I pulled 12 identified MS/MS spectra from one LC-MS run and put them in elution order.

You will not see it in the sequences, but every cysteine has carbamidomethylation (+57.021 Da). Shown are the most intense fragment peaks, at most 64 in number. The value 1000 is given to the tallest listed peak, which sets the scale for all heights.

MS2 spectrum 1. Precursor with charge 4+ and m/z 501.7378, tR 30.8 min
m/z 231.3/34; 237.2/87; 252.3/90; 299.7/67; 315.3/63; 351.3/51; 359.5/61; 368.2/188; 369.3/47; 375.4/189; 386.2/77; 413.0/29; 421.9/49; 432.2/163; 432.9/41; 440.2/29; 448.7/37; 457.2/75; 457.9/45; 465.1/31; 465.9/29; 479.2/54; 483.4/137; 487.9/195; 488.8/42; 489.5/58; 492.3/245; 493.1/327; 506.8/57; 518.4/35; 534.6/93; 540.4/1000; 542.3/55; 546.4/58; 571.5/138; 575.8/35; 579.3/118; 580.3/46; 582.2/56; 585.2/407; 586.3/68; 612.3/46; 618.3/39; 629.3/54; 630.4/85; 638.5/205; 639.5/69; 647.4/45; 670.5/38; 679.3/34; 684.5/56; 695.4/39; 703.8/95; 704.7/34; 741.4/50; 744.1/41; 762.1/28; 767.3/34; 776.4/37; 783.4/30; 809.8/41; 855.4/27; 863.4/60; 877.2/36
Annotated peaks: {"y2": 252.3, "b3-H2O": 368.2, "b3": 386.2, "y7^2": 432.2, "b4": 483.4, "y8-H2O^2": 487.9, "y4": 518.4, "y14^3": 540.4, "b10^2": 571.5, "b15^3": 585.2, "y5-NH3 or y11-H2O^2": 630.4, "y5": 647.4, "y12^2": 703.8, "y6": 776.4, "y7": 863.4}
Candidate sequences: {"NK[Label:13C(6)]HPDEDAVESEEHEVK[Label:13C(6)]": 0.99}
Modifications: a heavy SILAC label on K2 and a heavy SILAC label on K17; Mass error: -2.5 ppm; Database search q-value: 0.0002; Protein match: Serine/threonine-protein phosphatase 4 regulatory subunit 2 (Ppp4r2, Q0VGB7); Species: Mus musculus

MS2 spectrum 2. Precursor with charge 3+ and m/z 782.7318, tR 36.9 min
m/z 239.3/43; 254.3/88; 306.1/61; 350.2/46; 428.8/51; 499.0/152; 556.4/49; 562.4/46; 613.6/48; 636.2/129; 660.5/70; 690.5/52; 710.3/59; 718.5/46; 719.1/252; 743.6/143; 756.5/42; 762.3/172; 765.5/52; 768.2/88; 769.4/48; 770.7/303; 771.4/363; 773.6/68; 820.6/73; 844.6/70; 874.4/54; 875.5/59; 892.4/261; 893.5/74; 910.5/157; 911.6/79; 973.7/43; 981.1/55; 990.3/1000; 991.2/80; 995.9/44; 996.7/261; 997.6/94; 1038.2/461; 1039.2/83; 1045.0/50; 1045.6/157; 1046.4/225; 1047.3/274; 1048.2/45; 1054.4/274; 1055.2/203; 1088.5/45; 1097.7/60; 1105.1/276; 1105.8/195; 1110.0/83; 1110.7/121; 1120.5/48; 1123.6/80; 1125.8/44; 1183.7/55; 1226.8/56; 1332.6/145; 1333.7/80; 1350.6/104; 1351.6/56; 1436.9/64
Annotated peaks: {"b2": 239.3, "y2": 254.3, "b3-H2O": 350.2, "y9^2": 499.0, "y6": 636.2, "y13^2": 719.1, "y7": 770.7, "b8-H2O": 892.4, "b8": 910.5, "b8+i": 911.6, "b18-H2O^2": 973.7, "y18-H2O^2": 981.1, "y18^2": 990.3, "y9": 996.7, "y9+i": 997.6, "b19-H2O^2": 1038.2, "y19-H2O^2": 1045.6, "b19^2": 1047.3, "y19^2": 1054.4, "b20^2": 1097.7, "y20^2": 1105.1, "b10": 1120.5, "y10": 1125.8, "y11": 1226.8, "b12-H2O": 1332.6, "b12-H2O+i": 1333.7, "b12": 1350.6, "b12+i": 1351.6, "y13": 1436.9}
Candidate sequences: {"HTEPNETTPLTEPEK[Label:13C(6)]GPVETK[Label:13C(6)]": 0.99}
Modifications: a heavy SILAC label on K15 and a heavy SILAC label on K21; Mass error: -2.3 ppm; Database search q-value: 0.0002; Protein match: Isoform 2 of Neural cell adhesion molecule 1 (Ncam1, P13595-2); Species: Mus musculus

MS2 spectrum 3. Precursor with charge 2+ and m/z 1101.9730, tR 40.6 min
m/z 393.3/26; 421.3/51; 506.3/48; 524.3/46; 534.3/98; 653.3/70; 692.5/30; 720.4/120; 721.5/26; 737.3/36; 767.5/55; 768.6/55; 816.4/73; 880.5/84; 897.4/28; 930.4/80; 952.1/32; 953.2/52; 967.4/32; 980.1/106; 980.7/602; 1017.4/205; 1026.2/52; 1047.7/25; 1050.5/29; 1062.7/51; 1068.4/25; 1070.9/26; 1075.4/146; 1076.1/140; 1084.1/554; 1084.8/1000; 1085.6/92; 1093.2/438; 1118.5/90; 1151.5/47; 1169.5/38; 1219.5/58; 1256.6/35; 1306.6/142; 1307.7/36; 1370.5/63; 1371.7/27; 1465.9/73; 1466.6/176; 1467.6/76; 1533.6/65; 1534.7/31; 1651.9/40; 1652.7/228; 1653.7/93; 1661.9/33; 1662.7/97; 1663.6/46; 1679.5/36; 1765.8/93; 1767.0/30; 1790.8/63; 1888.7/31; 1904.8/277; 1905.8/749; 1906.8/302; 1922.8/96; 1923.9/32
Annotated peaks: {"b4-NH3": 421.3, "y4-H2O": 506.3, "y4": 524.3, "b5-NH3": 534.3, "y5": 653.3, "b6-NH3": 720.4, "b6-NH3+i": 721.5, "b6": 737.3, "y6": 816.4, "b7-NH3": 880.5, "b7": 897.4, "y7": 930.4, "y15^2": 952.1, "b8-NH3": 967.4, "y16^2": 980.7, "y8": 1017.4, "b9-NH3": 1068.4, "parent-H2O^2": 1093.2, "y9": 1118.5, "b10-NH3": 1169.5, "y10": 1219.5, "b11-NH3": 1256.6, "y11": 1306.6, "y11+i": 1307.7, "b12-NH3": 1370.5, "b12-NH3+i": 1371.7, "y12": 1466.6, "y12+i": 1467.6, "b13-NH3": 1533.6, "b13-NH3+i": 1534.7, "y13": 1652.7, "y13+i": 1653.7, "b14-NH3": 1662.7, "b14-NH3+i": 1663.6, "b14": 1679.5, "y14": 1765.8, "y14+i": 1767.0, "b15-NH3": 1790.8, "b16-H2O": 1904.8, "b16-NH3": 1905.8, "b16-NH3+i": 1906.8, "b16": 1922.8, "b16+i": 1923.9}
Candidate sequences: {"QDGHLWCSTTSNYEQDQK[Label:13C(6)]": 0.99}
Modifications: a heavy SILAC label on K18; Mass error: -2.9 ppm; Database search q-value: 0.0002; Protein match: Fibronectin (Fn1, P11276); Species: Mus musculus

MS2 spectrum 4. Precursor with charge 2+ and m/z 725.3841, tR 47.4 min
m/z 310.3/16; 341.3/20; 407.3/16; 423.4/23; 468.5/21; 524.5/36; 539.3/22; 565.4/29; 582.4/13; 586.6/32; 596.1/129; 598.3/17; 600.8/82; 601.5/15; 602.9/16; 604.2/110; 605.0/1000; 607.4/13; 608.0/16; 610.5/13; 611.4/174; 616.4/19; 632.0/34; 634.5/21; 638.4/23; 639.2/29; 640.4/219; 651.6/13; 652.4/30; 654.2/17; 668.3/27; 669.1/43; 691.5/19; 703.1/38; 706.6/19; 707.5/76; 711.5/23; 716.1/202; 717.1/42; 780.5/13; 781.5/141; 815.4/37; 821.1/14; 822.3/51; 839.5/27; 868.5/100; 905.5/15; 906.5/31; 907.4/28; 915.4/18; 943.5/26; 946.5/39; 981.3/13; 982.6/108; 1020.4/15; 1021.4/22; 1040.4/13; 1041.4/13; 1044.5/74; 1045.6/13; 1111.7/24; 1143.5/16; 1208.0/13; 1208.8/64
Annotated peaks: {"y3": 423.4, "b5": 468.5, "y4": 524.5, "b6-NH3": 565.4, "y11-H2O^2": 596.1, "y11^2": 605.0, "y5": 611.4, "y12^2": 640.4, "b7-NH3": 652.4, "y6-NH3": 707.5, "parent-H2O^2": 716.1, "y7": 781.5, "b9-NH3": 822.3, "b9": 839.5, "y8": 868.5, "y9": 982.6, "y10": 1111.7, "y11": 1208.8}
Candidate sequences: {"LGAPENSGISTLER[Label:13C(6)]": 0.99}
Modifications: a heavy SILAC label on R14; Mass error: -2.1 ppm; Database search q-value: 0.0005; Protein match: FERM, ARHGEF and pleckstrin domain-containing protein 1 (Farp1, F8VPU2); Species: Mus musculus

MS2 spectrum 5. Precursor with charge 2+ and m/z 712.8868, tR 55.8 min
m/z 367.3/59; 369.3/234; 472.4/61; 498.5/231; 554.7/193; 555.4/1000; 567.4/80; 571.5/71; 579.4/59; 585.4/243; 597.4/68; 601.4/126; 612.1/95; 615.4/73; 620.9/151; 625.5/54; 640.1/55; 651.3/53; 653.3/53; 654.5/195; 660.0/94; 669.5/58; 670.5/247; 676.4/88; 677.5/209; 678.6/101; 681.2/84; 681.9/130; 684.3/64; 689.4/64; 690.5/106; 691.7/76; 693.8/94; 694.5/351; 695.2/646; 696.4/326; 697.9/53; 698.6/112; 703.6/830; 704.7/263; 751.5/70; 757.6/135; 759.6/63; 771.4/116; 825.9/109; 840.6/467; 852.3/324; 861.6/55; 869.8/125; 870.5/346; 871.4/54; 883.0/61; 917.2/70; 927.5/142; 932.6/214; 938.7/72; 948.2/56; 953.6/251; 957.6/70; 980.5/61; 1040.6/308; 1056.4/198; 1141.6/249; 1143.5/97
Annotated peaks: {"b4-H2O": 367.3, "y3": 369.3, "b5": 472.4, "y4": 498.5, "y5": 555.4, "b6-H2O": 567.4, "y11^2": 571.5, "b6": 585.4, "y12^2": 620.9, "y6": 654.5, "parent-H2O^2": 703.6, "b8": 771.4, "y8": 840.6, "b9": 870.5, "b9+i": 871.4, "b10": 927.5, "y9": 953.6, "y10": 1040.6, "y11": 1141.6, "b12": 1143.5}
Candidate sequences: {"LAVTSLEGVGESTR[Label:13C(6)]": 0.99}
Modifications: a heavy SILAC label on R14; Mass error: -1.7 ppm; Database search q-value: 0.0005; Protein match: NADPH:adrenodoxin oxidoreductase, mitochondrial (Fdxr, Q61578); Species: Mus musculus

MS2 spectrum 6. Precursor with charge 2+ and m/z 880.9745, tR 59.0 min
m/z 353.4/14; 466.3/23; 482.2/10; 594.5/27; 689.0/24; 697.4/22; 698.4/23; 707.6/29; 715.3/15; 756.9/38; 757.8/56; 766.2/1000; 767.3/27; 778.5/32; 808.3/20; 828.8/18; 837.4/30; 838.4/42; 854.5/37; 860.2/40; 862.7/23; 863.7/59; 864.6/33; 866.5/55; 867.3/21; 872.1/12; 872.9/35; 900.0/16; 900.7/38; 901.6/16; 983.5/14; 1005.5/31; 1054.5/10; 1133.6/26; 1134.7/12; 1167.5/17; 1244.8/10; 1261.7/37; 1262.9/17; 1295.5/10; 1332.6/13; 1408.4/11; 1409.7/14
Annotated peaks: {"y4": 466.3, "y5": 594.5, "y6": 707.6, "y14-H2O^2": 756.9, "y14^2": 766.2, "y7": 778.5, "b9": 983.5, "y9": 1005.5, "b10": 1054.5, "y10": 1133.6, "y10+i": 1134.7, "y11": 1261.7}
Candidate sequences: {"TEPTAQQNLALQLAEK[Label:13C(6)]": 0.99}
Modifications: a heavy SILAC label on K16; Mass error: -3.8 ppm; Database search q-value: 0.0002; Protein match: Eukaryotic translation initiation factor 3 subunit C (Eif3c, Q8R1B4); Species: Mus musculus

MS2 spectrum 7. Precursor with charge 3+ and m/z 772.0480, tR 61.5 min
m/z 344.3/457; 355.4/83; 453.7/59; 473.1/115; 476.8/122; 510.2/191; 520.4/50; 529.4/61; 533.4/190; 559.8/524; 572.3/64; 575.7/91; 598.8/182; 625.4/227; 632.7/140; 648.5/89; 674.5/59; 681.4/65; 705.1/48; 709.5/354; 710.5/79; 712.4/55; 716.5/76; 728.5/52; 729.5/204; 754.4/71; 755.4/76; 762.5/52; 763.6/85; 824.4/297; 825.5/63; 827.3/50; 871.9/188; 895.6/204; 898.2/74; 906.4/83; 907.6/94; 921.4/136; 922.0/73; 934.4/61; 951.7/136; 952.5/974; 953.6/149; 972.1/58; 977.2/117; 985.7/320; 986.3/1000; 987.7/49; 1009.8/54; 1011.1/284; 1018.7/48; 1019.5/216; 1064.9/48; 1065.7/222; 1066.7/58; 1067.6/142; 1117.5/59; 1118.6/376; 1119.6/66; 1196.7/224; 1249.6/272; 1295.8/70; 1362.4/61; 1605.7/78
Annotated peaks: {"y2": 344.3, "y5^2": 355.4, "y8^2": 476.8, "b8^2": 510.2, "b4": 520.4, "y9^2": 533.4, "b9^2": 559.8, "y4": 572.3, "y10^2": 598.8, "b10^2": 625.4, "y11^2 or b5": 648.5, "y17^3": 674.5, "y12^2": 705.1, "y5": 709.5, "y18^3": 728.5, "y6": 824.4, "y6+i": 825.5, "b15^2": 871.9, "y7": 895.6, "y15^2": 898.2, "b7": 906.4, "b16^2": 921.4, "y8-H2O": 934.4, "y8": 952.5, "y8+i": 953.6, "b17-H2O^2": 977.2, "b17^2": 986.3, "y17^2": 1011.1, "b8": 1019.5, "y9": 1065.7, "y9+i": 1066.7, "b18^2": 1067.6, "b9": 1118.6, "b9+i": 1119.6, "y10": 1196.7, "b10": 1249.6, "y11": 1295.8}
Candidate sequences: {"MR[Label:13C(6)]PEQEELVMLGADHVEYR[Label:13C(6)]": 0.99}
Modifications: a heavy SILAC label on R2 and a heavy SILAC label on R19; Mass error: -2.7 ppm; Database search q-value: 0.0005; Protein match: Protein-tyrosine sulfotransferase 2 (Tpst2, O88856); Species: Mus musculus

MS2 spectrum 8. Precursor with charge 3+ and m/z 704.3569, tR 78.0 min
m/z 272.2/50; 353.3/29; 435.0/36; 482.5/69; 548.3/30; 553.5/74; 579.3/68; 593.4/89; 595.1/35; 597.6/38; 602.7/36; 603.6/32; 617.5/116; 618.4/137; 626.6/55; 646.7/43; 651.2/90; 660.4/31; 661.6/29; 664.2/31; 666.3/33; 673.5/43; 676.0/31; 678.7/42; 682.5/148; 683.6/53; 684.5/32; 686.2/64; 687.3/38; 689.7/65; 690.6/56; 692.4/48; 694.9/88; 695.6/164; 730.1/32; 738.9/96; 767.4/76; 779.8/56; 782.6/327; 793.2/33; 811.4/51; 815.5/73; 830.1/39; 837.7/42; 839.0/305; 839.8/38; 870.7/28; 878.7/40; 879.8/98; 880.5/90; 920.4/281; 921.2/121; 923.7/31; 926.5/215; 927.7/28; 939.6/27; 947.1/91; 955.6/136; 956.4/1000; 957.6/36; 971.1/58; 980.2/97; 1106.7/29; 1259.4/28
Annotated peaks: {"b3": 272.2, "y3": 353.3, "y4": 482.5, "y5": 553.5, "b12^2": 593.4, "y11^2 or b6-H2O": 617.5, "b13^2": 651.2, "y6": 682.5, "y6+i": 683.6, "y14^2": 738.9, "y15^2": 782.6, "b16^2": 815.5, "y16^2": 839.0, "b9": 878.7, "b17^2": 879.8, "y17^2": 920.4, "b18^2": 923.7, "y8": 926.5, "y18-H2O^2": 947.1, "y18^2": 956.4, "b19^2": 980.2}
Candidate sequences: {"SLAYLSAATHGLDEEAESLK[Label:13C(6)]": 0.99}
Modifications: a heavy SILAC label on K20; Mass error: -1.7 ppm; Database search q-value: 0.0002; Protein match: Coatomer subunit alpha (Copa, Q8CIE6); Species: Mus musculus

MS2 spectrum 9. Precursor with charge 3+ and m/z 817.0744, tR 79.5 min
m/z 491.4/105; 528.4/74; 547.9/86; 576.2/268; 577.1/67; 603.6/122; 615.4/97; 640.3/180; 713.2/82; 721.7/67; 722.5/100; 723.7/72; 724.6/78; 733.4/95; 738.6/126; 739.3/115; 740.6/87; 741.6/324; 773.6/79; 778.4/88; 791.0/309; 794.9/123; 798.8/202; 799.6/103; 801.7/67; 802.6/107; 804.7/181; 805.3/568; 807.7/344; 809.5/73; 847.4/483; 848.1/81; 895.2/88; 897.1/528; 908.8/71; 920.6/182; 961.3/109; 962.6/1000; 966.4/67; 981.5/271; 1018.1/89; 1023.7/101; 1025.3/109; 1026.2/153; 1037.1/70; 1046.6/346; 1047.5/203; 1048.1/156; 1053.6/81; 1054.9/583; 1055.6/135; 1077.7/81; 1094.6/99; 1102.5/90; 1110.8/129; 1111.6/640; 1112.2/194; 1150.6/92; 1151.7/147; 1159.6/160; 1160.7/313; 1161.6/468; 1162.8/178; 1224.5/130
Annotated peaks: {"y9^2": 491.4, "y4": 528.4, "y5": 615.4, "b6-NH3": 640.3, "y13^2": 733.4, "y20^3": 741.6, "y14^2": 791.0, "y7": 809.5, "y15^2": 847.4, "y16^2": 897.1, "y17^2": 962.6, "b9-H2O": 966.4, "y9": 981.5, "y19^2": 1054.9, "y10": 1094.6, "y20^2": 1111.6, "y21^2": 1161.6}
Candidate sequences: {"QVLGQMVIDEELLGDGHSYSPR[Label:13C(6)]": 0.99}
Modifications: a heavy SILAC label on R22; Mass error: -1.5 ppm; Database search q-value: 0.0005; Protein match: Proteasome subunit beta type-4 (Psmb4, P99026); Species: Mus musculus

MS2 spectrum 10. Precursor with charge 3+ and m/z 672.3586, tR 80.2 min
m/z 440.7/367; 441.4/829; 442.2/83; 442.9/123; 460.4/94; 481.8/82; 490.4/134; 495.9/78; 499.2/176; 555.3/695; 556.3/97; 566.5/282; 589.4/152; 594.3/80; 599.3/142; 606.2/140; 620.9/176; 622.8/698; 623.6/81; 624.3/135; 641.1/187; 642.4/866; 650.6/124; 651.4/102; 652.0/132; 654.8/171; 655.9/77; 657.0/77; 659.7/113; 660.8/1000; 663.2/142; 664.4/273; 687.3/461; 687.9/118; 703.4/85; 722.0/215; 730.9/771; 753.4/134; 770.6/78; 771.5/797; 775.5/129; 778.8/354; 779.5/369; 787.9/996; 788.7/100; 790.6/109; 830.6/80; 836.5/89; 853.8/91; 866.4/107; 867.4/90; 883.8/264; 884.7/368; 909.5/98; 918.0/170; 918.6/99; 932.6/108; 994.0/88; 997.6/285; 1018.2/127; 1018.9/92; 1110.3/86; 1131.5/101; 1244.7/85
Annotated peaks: {"y3": 441.4, "y3+i": 442.2, "y7^2": 442.9, "b8^2": 460.4, "y4": 555.3, "y4+i": 556.3, "b10^2": 566.5, "b5": 589.4, "y11^2": 620.9, "b11^2": 622.8, "y5": 642.4, "b12^2": 687.3, "b13-H2O^2": 722.0, "b13^2": 730.9, "y13^2": 770.6, "y6": 771.5, "b6": 775.5, "b14^2": 787.9, "b15^2": 836.5, "y15^2": 883.8, "y7": 884.7, "b16^2": 918.0, "y8": 997.6}
Candidate sequences: {"K[Label:13C(6)]DPELWGSVLLESNPYR[Label:13C(6)]": 0.99}
Modifications: a heavy SILAC label on K1 and a heavy SILAC label on R17; Mass error: -1.1 ppm; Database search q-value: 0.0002

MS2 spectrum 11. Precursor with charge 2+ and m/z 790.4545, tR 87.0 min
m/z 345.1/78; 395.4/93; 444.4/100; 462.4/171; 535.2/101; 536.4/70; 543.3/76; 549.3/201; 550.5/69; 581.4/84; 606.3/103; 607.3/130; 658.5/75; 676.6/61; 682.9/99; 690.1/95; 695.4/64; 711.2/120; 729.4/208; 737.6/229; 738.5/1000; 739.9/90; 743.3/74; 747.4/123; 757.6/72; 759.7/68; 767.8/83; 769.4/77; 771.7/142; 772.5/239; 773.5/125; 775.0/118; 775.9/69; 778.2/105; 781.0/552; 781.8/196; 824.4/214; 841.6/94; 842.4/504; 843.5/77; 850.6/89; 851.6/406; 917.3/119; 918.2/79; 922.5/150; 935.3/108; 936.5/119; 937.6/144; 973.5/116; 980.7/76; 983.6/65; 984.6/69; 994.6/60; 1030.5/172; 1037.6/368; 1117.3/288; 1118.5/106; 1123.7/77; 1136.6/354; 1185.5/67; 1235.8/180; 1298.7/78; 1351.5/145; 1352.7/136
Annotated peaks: {"b4": 345.1, "y3": 395.4, "b6": 543.3, "b8": 729.4, "y6": 738.5, "parent-H2O^2": 781.0, "b9-H2O": 824.4, "b9": 842.4, "b9+i": 843.5, "y7": 851.6, "y8": 922.5, "y9": 1037.6, "y10": 1136.6, "b12": 1185.5, "y11": 1235.8, "b13": 1298.7}
Candidate sequences: {"SSAVVVDAIPVFLEK[Label:13C(6)]": 0.99}
Modifications: a heavy SILAC label on K15; Mass error: -1.3 ppm; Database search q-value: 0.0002; Protein match: E3 ubiquitin-protein ligase TRIP12 (Trip12, G5E870); Species: Mus musculus

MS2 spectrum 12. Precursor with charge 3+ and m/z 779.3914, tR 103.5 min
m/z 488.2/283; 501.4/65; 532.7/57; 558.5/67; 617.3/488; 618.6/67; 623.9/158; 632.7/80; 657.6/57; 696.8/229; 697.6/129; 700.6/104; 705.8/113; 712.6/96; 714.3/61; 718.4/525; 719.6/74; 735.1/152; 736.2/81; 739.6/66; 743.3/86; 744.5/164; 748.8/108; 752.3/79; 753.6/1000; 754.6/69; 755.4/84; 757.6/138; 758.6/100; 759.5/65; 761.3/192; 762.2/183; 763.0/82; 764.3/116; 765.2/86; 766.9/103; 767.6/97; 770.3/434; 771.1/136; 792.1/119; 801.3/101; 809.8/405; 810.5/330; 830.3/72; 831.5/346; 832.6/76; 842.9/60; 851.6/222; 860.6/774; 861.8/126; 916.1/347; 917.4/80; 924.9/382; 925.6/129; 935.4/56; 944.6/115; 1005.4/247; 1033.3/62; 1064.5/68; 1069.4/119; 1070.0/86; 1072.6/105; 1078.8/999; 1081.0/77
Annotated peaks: {"y3": 488.2, "b10^2": 532.7, "y4": 617.3, "b12^2": 632.7, "b13^2": 696.8, "y5": 718.4, "b14-H2O^2": 744.5, "b14^2": 753.6, "b15^2": 809.8, "y6": 831.5, "y6+i": 832.6, "b16-H2O^2": 851.6, "b16^2": 860.6, "b17-H2O^2": 916.1, "b17^2": 924.9, "y7": 944.6, "b18^2": 1005.4, "b10": 1064.5, "y8": 1072.6, "b19^2": 1078.8}
Candidate sequences: {"DPSQVEHLASSLQLITECFR[Label:13C(6)]": 0.90}
Modifications: a heavy SILAC label on R20; Mass error: -2.1 ppm; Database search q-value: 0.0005; Protein match: Ataxin-10 (Atxn10, P28658); Species: Mus musculus

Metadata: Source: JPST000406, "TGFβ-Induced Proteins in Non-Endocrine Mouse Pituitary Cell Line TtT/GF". The sample derives from Mus musculus. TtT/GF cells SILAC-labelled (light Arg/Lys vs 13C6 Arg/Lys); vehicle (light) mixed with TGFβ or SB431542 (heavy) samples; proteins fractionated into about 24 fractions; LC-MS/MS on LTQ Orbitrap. Sample conditions: strain: TtT/GF; material: cultured cells; silac mix: vehicle (light) and TGFβ (heavy); fraction: fraction 4. Enzyme used for proteolysis: trypsin. Instrument used: LTQ Orbitrap. Fragments were measured at unit resolution, so match them within 0.5 m/z.